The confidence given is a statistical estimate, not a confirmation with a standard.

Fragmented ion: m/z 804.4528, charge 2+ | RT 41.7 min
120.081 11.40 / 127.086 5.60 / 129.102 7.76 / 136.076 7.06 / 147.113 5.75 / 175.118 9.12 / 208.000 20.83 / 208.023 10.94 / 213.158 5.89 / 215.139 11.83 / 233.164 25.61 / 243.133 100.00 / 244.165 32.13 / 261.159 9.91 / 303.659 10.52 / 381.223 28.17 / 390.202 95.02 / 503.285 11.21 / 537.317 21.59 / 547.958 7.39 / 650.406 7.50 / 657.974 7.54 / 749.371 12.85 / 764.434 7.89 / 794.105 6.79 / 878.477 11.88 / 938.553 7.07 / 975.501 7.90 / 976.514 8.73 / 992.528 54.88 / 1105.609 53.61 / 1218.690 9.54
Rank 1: LEFIINNNIGVHPK [firm, 99%]
Monoisotopic mass: 1606.8831 Da
Matched intensity: 80%
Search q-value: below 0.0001
Measured neutral mass: 1606.891 Da
Annotation:
120.081: immonium F
129.102: y1-H2O+
147.113: y1+
215.139: a2+
233.164: int(FI-CO)
243.133: b2+
244.165: y2+
261.159: int(FI)
381.223: y3+
390.202: b3+
503.285: b4+
537.317: y5+
764.434: y7+
878.477: y8+
975.501: y9-NH3+
992.528: y9+
1105.609: y10+
1218.690: y11+

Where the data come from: The biological material was derived from Burkholderia sp. H5.7(2011). The digest was prepared with trypsin. Instrument of acquisition: Q Exactive.